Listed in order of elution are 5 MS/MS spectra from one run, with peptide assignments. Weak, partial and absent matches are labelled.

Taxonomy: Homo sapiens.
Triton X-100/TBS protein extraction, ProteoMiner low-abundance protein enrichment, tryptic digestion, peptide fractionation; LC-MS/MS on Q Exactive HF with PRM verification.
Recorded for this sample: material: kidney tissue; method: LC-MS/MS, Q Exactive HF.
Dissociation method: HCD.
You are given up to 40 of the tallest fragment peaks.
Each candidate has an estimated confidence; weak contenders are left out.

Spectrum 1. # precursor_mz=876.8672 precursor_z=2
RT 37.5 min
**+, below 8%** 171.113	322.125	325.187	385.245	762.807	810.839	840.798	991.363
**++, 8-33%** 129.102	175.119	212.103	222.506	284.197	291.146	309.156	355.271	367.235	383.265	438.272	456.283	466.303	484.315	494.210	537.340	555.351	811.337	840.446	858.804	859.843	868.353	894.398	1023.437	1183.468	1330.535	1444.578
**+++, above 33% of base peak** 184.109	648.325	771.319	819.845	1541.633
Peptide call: NPPNFC(cam)EMDGQC(cam)KR [99%]
Annotation: 175.119 y1+, 184.109 a2+, 212.103 b2+, 291.146 b3-H2O+, 309.156 b3+, 648.325 y5+, 762.807 y12-NH3++, 771.319 y12++, 810.839 y13-H2O++, 811.337 y13-NH3++, 819.845 y13++, 868.353 precursor-NH3++, 894.398 y7+, 1023.437 y8+, 1183.468 y9+, 1330.535 y10+, 1444.578 y11+, 1541.633 y12+

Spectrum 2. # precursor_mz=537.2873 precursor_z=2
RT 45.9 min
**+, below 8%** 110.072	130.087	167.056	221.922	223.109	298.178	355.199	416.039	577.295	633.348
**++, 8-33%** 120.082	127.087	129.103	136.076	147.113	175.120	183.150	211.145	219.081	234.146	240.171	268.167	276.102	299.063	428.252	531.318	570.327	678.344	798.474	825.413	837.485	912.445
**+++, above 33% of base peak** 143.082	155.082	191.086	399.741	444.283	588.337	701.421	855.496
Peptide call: SMGPLGSPLSK [99%]
Annotation: 127.087 internal-GP-CO, 129.103 y1-H2O+, 130.087 y1-NH3+, 147.113 y1+, 155.082 internal-GP, 183.150 internal-PL-CO, 191.086 a2+, 211.145 internal-PL, 219.081 b2+, 234.146 y2+, 268.167 internal-GPL, 276.102 b3+, 298.178 internal-SPL, 355.199 internal-PLGS, 399.741 y8++, 428.252 y9++, 444.283 y4+, 531.318 y5+, 570.327 y6-H2O+, 588.337 y6+, 701.421 y7+, 798.474 y8+, 837.485 y9-H2O+, 855.496 y9+

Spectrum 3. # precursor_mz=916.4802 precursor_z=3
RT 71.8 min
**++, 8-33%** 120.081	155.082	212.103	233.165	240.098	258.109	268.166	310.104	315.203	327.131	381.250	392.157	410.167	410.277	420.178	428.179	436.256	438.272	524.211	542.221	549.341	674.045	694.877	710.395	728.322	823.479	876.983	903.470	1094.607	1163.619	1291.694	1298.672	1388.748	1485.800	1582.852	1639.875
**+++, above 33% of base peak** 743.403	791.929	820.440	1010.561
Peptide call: Q(deam)QSTNPAPGILGPPPPSFHLGGPAVGPR [85%]
Annotation: 120.081 immonium F, 155.082 internal-PG, 212.103 internal-NP, 240.098 b2-H2O+, 258.109 b2+, 268.166 internal-PGI, 327.131 b3-H2O+, 381.250 internal-PGIL, 428.179 b4-H2O+, 436.256 internal-PAPGI, 438.272 internal-PGILG, 542.221 b5-H2O+, 549.341 internal-PAPGIL, 694.877 y14++, 710.395 y8+, 728.322 b7+, 743.403 y15++, 791.929 y16++, 820.440 y17++, 823.479 y9+, 876.983 y18++, 1010.561 y21++, 1094.607 y23++, 1291.694 y13+, 1388.748 y14+, 1485.800 y15+, 1582.852 y16+, 1639.875 y17+

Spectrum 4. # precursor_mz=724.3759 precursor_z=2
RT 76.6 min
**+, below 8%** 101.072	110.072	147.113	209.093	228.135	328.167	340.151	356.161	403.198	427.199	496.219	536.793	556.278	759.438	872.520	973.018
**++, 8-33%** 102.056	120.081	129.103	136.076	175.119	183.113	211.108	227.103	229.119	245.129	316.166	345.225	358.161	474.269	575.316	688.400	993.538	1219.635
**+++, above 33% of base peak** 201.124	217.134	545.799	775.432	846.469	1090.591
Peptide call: EVEPFASLTEAVR [99%]
Annotation: 102.056 a1+, 120.081 immonium F, 175.119 y1+, 201.124 a2+, 209.093 internal-EP-H2O, 211.108 b2-H2O+, 217.134 internal-PF-CO, 227.103 internal-EP, 229.119 b2+, 245.129 internal-PF, 316.166 internal-PFA, 340.151 b3-H2O+, 345.225 y3+, 358.161 b3+, 403.198 internal-PFAS, 474.269 y4+, 536.793 y10-H2O++, 545.799 y10++, 575.316 y5+, 688.400 y6+, 775.432 y7+, 846.469 y8+, 993.538 y9+, 1090.591 y10+, 1219.635 y11+

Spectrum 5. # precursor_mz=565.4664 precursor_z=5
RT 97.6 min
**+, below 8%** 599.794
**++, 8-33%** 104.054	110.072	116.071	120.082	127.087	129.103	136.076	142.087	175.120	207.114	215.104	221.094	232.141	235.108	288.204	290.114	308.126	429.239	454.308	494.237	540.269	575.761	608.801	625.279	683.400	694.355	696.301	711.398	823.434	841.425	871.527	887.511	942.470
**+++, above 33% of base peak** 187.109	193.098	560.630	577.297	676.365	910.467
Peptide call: VLC(cam)VQIAGLC(cam)HDLGHGPFSHMFDGR [60%]
Annotation: 104.054 immonium M, 110.072 immonium H, 120.082 immonium F, 175.120 y1+, 232.141 y2+, 494.237 y4+, 575.761 y10++, 625.279 y5+